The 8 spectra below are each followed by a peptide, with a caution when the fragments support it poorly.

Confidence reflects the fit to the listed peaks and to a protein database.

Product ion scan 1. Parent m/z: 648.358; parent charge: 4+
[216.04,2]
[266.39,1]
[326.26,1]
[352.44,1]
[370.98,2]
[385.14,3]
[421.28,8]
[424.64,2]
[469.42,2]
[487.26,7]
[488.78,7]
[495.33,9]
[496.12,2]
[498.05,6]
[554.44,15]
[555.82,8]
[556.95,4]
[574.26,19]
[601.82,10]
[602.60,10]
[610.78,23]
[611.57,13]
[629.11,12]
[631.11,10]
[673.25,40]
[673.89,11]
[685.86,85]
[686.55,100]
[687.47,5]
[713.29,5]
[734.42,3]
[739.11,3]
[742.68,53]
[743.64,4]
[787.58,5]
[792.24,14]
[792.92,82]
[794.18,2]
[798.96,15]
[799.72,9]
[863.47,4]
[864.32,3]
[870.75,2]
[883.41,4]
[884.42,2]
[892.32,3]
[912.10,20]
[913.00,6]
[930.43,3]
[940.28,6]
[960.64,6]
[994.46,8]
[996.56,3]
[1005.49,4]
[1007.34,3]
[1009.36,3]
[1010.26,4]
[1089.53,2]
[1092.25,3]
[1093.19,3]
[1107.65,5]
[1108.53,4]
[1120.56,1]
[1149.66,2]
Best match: LLVVGSYDC[Carbamidomethyl]TISVRDARNGLLLR (0.90)
Interpreted peaks:
[216.04,2] <?>
[266.39,1] <?>
[326.26,1] <b(3)>
[352.44,1] <?>
[370.98,2] <?>
[385.14,3] <?>
[421.28,8] <y(7)^2>
[424.64,2] <?>
[469.42,2] <?>
[487.26,7] <?>
[488.78,7] <?>
[495.33,9] <?>
[496.12,2] <?>
[498.05,6] <?>
[554.44,15] <y(5)-NH3>
[555.82,8] <?>
[556.95,4] <?>
[574.26,19] <?>
[601.82,10] <?>
[602.60,10] <b(11)-H2O^2>
[610.78,23] <?>
[611.57,13] <?>
[629.11,12] <?>
[631.11,10] <?>
[673.25,40] <?>
[673.89,11] <?>
[685.86,85] <y(12)^2>
[686.55,100] <?>
[687.47,5] <?>
[713.29,5] <?>
[734.42,3] <?>
[739.11,3] <?>
[742.68,53] <?>
[743.64,4] <?>
[787.58,5] <?>
[792.24,14] <?>
[792.92,82] <y(14)^2>
[794.18,2] <?>
[798.96,15] <?>
[799.72,9] <?>
[863.47,4] <?>
[864.32,3] <?>
[870.75,2] <?>
[883.41,4] <?>
[884.42,2] <?>
[892.32,3] <?>
[912.10,20] <?>
[913.00,6] <?>
[930.43,3] <?>
[940.28,6] <?>
[960.64,6] <?>
[994.46,8] <?>
[996.56,3] <?>
[1005.49,4] <?>
[1007.34,3] <b(9)>
[1009.36,3] <?>
[1010.26,4] <?>
[1089.53,2] <?>
[1092.25,3] <?>
[1093.19,3] <?>
[1107.65,5] <?>
[1108.53,4] <?>
[1120.56,1] <?>
[1149.66,2] <?>

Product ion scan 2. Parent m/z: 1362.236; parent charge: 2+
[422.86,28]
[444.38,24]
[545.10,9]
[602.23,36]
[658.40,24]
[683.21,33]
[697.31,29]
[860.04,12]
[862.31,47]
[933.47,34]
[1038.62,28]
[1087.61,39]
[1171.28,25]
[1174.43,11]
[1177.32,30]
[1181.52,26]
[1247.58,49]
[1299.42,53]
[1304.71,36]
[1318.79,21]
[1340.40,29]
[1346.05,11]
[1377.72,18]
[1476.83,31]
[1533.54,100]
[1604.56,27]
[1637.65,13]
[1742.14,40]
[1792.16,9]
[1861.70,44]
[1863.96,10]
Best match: APILLALVAGEAAGIM[Oxidation]ENISDDVIVGR (0.90)
Interpreted peaks:
[422.86,28] <?>
[444.38,24] <y(4)>
[545.10,9] <?>
[602.23,36] <?>
[658.40,24] <y(6)>
[683.21,33] <?>
[697.31,29] <?>
[860.04,12] <y(8)>
[862.31,47] <b(9)>
[933.47,34] <?>
[1038.62,28] <?>
[1087.61,39] <y(10)>
[1171.28,25] <?>
[1174.43,11] <?>
[1177.32,30] <?>
[1181.52,26] <?>
[1247.58,49] <b(14)>
[1299.42,53] <?>
[1304.71,36] <?>
[1318.79,21] <?>
[1340.40,29] <?>
[1346.05,11] <?>
[1377.72,18] <?>
[1476.83,31] <y(13)>
[1533.54,100] <y(14)>
[1604.56,27] <y(15)>
[1637.65,13] <?>
[1742.14,40] <?>
[1792.16,9] <?>
[1861.70,44] <y(18)>
[1863.96,10] <b(19)>

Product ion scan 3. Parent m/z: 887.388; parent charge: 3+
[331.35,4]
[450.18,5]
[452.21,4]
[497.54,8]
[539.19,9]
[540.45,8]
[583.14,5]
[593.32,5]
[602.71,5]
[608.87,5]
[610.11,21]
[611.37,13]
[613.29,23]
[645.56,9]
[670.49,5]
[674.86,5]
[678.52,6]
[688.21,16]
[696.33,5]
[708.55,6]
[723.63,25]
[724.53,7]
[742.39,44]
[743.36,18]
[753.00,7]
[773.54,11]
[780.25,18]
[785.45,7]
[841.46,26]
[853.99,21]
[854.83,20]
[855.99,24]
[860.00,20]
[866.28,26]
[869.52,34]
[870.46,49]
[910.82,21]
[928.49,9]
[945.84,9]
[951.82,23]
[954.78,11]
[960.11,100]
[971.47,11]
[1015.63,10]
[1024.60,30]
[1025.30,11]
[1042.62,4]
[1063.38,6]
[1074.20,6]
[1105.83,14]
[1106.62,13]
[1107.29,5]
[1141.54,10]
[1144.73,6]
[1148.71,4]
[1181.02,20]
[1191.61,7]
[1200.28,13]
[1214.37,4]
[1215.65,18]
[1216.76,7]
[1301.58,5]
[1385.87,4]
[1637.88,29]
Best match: YHFLHSADGEGC[Carbamidomethyl]ANM[Oxidation]LVEYSTSR (0.99)
Interpreted peaks:
[331.35,4] <?>
[450.18,5] <y(4)>
[452.21,4] <?>
[497.54,8] <?>
[539.19,9] <?>
[540.45,8] <?>
[583.14,5] <?>
[593.32,5] <?>
[602.71,5] <?>
[608.87,5] <?>
[610.11,21] <?>
[611.37,13] <?>
[613.29,23] <y(5)>
[645.56,9] <?>
[670.49,5] <?>
[674.86,5] <?>
[678.52,6] <?>
[688.21,16] <b(12)^2>
[696.33,5] <?>
[708.55,6] <?>
[723.63,25] <b(13)^2 or y(12)^2>
[724.53,7] <?>
[742.39,44] <y(6)>
[743.36,18] <y(6) isotope>
[753.00,7] <?>
[773.54,11] <?>
[780.25,18] <b(14)^2>
[785.45,7] <b(6)>
[841.46,26] <y(7)>
[853.99,21] <b(15)^2>
[854.83,20] <?>
[855.99,24] <?>
[860.00,20] <?>
[866.28,26] <?>
[869.52,34] <?>
[870.46,49] <?>
[910.82,21] <b(16)^2>
[928.49,9] <?>
[945.84,9] <?>
[951.82,23] <?>
[954.78,11] <?>
[960.11,100] <b(17)^2>
[971.47,11] <b(8)>
[1015.63,10] <b(18)-H2O^2>
[1024.60,30] <b(18)^2>
[1025.30,11] <?>
[1042.62,4] <?>
[1063.38,6] <?>
[1074.20,6] <?>
[1105.83,14] <b(19)^2>
[1106.62,13] <?>
[1107.29,5] <y(20)^2>
[1141.54,10] <?>
[1144.73,6] <?>
[1148.71,4] <?>
[1181.02,20] <?>
[1191.61,7] <?>
[1200.28,13] <b(21)^2>
[1214.37,4] <?>
[1215.65,18] <y(10)>
[1216.76,7] <y(10) isotope>
[1301.58,5] <?>
[1385.87,4] <?>
[1637.88,29] <?>

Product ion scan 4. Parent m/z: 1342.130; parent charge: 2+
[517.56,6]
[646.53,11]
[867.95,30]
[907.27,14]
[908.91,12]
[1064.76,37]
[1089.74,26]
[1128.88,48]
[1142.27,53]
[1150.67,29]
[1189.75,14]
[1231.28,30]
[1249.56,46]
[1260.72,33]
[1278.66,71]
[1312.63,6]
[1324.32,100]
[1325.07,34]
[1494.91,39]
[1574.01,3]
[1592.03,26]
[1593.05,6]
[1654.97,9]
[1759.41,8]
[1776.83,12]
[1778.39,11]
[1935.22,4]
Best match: ADSHKEQAPKPSEQKDSEQGSGQSK (0.90)
Interpreted peaks:
[517.56,6] <?>
[646.53,11] <?>
[867.95,30] <?>
[907.27,14] <y(9)>
[908.91,12] <y(17)^2>
[1064.76,37] <a(10)>
[1089.74,26] <b(20)^2>
[1128.88,48] <?>
[1142.27,53] <?>
[1150.67,29] <y(11)>
[1189.75,14] <b(11)>
[1231.28,30] <?>
[1249.56,46] <y(23)^2>
[1260.72,33] <?>
[1278.66,71] <y(12)>
[1312.63,6] <?>
[1324.32,100] <?>
[1325.07,34] <?>
[1494.91,39] <y(14)>
[1574.01,3] <y(15)-H2O>
[1592.03,26] <y(15)>
[1593.05,6] <y(15) isotope>
[1654.97,9] <?>
[1759.41,8] <?>
[1776.83,12] <b(16)>
[1778.39,11] <?>
[1935.22,4] <?>

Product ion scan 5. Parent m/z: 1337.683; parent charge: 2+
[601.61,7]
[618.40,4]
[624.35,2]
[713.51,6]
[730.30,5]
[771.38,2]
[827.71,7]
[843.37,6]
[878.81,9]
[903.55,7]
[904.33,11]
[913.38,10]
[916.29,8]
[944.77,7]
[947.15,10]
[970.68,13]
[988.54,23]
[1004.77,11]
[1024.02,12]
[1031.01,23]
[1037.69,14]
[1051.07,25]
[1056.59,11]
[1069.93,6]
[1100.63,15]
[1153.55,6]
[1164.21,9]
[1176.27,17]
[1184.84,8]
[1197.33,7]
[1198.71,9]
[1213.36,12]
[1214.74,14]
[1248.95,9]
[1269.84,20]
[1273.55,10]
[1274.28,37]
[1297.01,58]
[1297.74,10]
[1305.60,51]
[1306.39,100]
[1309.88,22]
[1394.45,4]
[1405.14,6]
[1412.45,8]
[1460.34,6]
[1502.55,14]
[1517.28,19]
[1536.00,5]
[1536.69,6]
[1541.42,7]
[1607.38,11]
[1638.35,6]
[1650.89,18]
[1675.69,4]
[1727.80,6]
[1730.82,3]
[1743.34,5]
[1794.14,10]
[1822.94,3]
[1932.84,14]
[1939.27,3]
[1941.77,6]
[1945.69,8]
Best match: NAM[Oxidation]QIVGFM[Oxidation]DHEAESVLAVVAAVLK (0.90)
Interpreted peaks:
[601.61,7] <?>
[618.40,4] <?>
[624.35,2] <?>
[713.51,6] <b(7)-NH3>
[730.30,5] <b(7)>
[771.38,2] <?>
[827.71,7] <?>
[843.37,6] <?>
[878.81,9] <?>
[903.55,7] <?>
[904.33,11] <?>
[913.38,10] <?>
[916.29,8] <?>
[944.77,7] <?>
[947.15,10] <?>
[970.68,13] <?>
[988.54,23] <b(18)^2>
[1004.77,11] <?>
[1024.02,12] <?>
[1031.01,23] <?>
[1037.69,14] <?>
[1051.07,25] <y(20)^2>
[1056.59,11] <?>
[1069.93,6] <y(11)>
[1100.63,15] <?>
[1153.55,6] <?>
[1164.21,9] <?>
[1176.27,17] <?>
[1184.84,8] <?>
[1197.33,7] <?>
[1198.71,9] <y(12)>
[1213.36,12] <?>
[1214.74,14] <?>
[1248.95,9] <?>
[1269.84,20] <y(13)>
[1273.55,10] <?>
[1274.28,37] <?>
[1297.01,58] <?>
[1297.74,10] <?>
[1305.60,51] <?>
[1306.39,100] <?>
[1309.88,22] <?>
[1394.45,4] <?>
[1405.14,6] <?>
[1412.45,8] <?>
[1460.34,6] <?>
[1502.55,14] <?>
[1517.28,19] <?>
[1536.00,5] <y(15)>
[1536.69,6] <?>
[1541.42,7] <?>
[1607.38,11] <?>
[1638.35,6] <?>
[1650.89,18] <y(16)>
[1675.69,4] <b(15)-NH3>
[1727.80,6] <?>
[1730.82,3] <?>
[1743.34,5] <?>
[1794.14,10] <?>
[1822.94,3] <?>
[1932.84,14] <?>
[1939.27,3] <?>
[1941.77,6] <?>
[1945.69,8] <?>

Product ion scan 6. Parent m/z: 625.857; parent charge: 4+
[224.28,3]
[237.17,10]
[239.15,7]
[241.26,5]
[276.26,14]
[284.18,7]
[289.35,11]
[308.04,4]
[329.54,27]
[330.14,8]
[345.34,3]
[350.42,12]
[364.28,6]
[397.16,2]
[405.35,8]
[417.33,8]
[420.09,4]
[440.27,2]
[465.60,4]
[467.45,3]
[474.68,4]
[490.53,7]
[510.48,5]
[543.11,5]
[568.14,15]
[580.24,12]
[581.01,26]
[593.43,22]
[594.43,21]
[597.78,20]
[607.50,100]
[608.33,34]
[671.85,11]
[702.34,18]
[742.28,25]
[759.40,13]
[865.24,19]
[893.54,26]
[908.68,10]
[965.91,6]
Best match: EQILELLVFEQFLTILPGEIR (0.50)
Interpreted peaks:
[224.28,3] <?>
[237.17,10] <?>
[239.15,7] <?>
[241.26,5] <?>
[276.26,14] <?>
[284.18,7] <?>
[289.35,11] <?>
[308.04,4] <?>
[329.54,27] <?>
[330.14,8] <?>
[345.34,3] <?>
[350.42,12] <?>
[364.28,6] <?>
[397.16,2] <?>
[405.35,8] <?>
[417.33,8] <y(3)>
[420.09,4] <?>
[440.27,2] <?>
[465.60,4] <?>
[467.45,3] <?>
[474.68,4] <?>
[490.53,7] <?>
[510.48,5] <?>
[543.11,5] <?>
[568.14,15] <?>
[580.24,12] <y(10)^2>
[581.01,26] <?>
[593.43,22] <?>
[594.43,21] <?>
[597.78,20] <?>
[607.50,100] <b(10)^2>
[608.33,34] <?>
[671.85,11] <b(11)^2>
[702.34,18] <?>
[742.28,25] <?>
[759.40,13] <?>
[865.24,19] <?>
[893.54,26] <?>
[908.68,10] <?>
[965.91,6] <?>

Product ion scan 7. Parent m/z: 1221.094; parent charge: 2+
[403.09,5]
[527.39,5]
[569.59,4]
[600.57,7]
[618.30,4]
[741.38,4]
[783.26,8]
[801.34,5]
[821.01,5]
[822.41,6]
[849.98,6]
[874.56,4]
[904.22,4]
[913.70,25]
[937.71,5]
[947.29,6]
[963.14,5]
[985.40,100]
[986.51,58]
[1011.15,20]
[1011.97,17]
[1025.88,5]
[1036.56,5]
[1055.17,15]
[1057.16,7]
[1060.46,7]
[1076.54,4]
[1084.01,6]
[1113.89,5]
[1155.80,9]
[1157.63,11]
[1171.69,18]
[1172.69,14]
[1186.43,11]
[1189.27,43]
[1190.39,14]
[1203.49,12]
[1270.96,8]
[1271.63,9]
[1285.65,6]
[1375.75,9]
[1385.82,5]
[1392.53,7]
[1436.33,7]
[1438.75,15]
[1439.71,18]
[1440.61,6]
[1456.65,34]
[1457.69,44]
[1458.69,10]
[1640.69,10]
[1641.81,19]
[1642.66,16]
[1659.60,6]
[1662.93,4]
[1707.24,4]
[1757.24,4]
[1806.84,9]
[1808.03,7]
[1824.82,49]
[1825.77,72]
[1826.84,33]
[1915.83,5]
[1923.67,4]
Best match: SM[Oxidation]VSPVPSPTGTISVPNSC[Carbamidomethyl]PASPR (0.90)
Interpreted peaks:
[403.09,5] <b(4)-H2O>
[527.39,5] <y(5)>
[569.59,4] <?>
[600.57,7] <?>
[618.30,4] <?>
[741.38,4] <?>
[783.26,8] <b(8)-H2O>
[801.34,5] <b(8)>
[821.01,5] <y(16)^2>
[822.41,6] <?>
[849.98,6] <?>
[874.56,4] <?>
[904.22,4] <?>
[913.70,25] <?>
[937.71,5] <?>
[947.29,6] <?>
[963.14,5] <?>
[985.40,100] <y(9)>
[986.51,58] <y(9) isotope>
[1011.15,20] <y(20)^2>
[1011.97,17] <?>
[1025.88,5] <?>
[1036.56,5] <?>
[1055.17,15] <?>
[1057.16,7] <?>
[1060.46,7] <?>
[1076.54,4] <?>
[1084.01,6] <?>
[1113.89,5] <?>
[1155.80,9] <?>
[1157.63,11] <b(12)>
[1171.69,18] <y(11)>
[1172.69,14] <y(11) isotope>
[1186.43,11] <?>
[1189.27,43] <?>
[1190.39,14] <?>
[1203.49,12] <?>
[1270.96,8] <?>
[1271.63,9] <?>
[1285.65,6] <?>
[1375.75,9] <?>
[1385.82,5] <?>
[1392.53,7] <?>
[1436.33,7] <?>
[1438.75,15] <b(15)-H2O>
[1439.71,18] <?>
[1440.61,6] <?>
[1456.65,34] <b(15)>
[1457.69,44] <?>
[1458.69,10] <?>
[1640.69,10] <y(16)>
[1641.81,19] <?>
[1642.66,16] <?>
[1659.60,6] <?>
[1662.93,4] <?>
[1707.24,4] <?>
[1757.24,4] <?>
[1806.84,9] <y(18)-H2O>
[1808.03,7] <y(18)-H2O isotope>
[1824.82,49] <y(18)>
[1825.77,72] <?>
[1826.84,33] <?>
[1915.83,5] <?>
[1923.67,4] <?>

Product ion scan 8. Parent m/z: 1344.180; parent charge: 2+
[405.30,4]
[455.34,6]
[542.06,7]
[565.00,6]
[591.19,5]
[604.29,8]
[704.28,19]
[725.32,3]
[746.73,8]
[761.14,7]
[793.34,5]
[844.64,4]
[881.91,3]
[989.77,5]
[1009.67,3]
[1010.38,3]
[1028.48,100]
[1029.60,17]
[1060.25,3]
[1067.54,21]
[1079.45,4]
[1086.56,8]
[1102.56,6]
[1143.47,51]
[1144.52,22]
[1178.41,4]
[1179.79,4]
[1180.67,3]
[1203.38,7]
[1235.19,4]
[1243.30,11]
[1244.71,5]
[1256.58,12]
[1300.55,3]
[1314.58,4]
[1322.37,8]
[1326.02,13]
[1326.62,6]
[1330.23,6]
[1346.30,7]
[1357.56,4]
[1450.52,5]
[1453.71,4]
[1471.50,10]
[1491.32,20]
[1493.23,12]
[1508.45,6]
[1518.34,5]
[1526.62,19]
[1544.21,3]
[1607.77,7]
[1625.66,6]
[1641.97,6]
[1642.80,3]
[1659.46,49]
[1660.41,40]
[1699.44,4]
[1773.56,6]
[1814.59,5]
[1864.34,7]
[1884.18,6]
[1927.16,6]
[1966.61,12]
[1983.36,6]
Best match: LSSELSGSINDLNTLDPNLLFDPGR (0.90)
Interpreted peaks:
[405.30,4] <?>
[455.34,6] <?>
[542.06,7] <?>
[565.00,6] <?>
[591.19,5] <y(5)>
[604.29,8] <?>
[704.28,19] <y(6)>
[725.32,3] <?>
[746.73,8] <?>
[761.14,7] <b(8)>
[793.34,5] <?>
[844.64,4] <?>
[881.91,3] <?>
[989.77,5] <?>
[1009.67,3] <?>
[1010.38,3] <y(9)-H2O>
[1028.48,100] <y(9)>
[1029.60,17] <y(9) isotope>
[1060.25,3] <?>
[1067.54,21] <?>
[1079.45,4] <y(20)^2>
[1086.56,8] <?>
[1102.56,6] <?>
[1143.47,51] <y(10)>
[1144.52,22] <y(10) isotope>
[1178.41,4] <?>
[1179.79,4] <?>
[1180.67,3] <?>
[1203.38,7] <?>
[1235.19,4] <?>
[1243.30,11] <?>
[1244.71,5] <?>
[1256.58,12] <y(11)>
[1300.55,3] <?>
[1314.58,4] <?>
[1322.37,8] <?>
[1326.02,13] <?>
[1326.62,6] <?>
[1330.23,6] <?>
[1346.30,7] <?>
[1357.56,4] <y(12)>
[1450.52,5] <?>
[1453.71,4] <y(13)-H2O>
[1471.50,10] <y(13)>
[1491.32,20] <?>
[1493.23,12] <?>
[1508.45,6] <?>
[1518.34,5] <?>
[1526.62,19] <b(15)-H2O>
[1544.21,3] <?>
[1607.77,7] <?>
[1625.66,6] <?>
[1641.97,6] <?>
[1642.80,3] <?>
[1659.46,49] <?>
[1660.41,40] <?>
[1699.44,4] <?>
[1773.56,6] <?>
[1814.59,5] <?>
[1864.34,7] <?>
[1884.18,6] <?>
[1927.16,6] <?>
[1966.61,12] <?>
[1983.36,6] <?>

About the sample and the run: The sample originates from Homo sapiens. Digestion: trypsin. Fragment masses are of low resolution, good to about 0.5 m/z.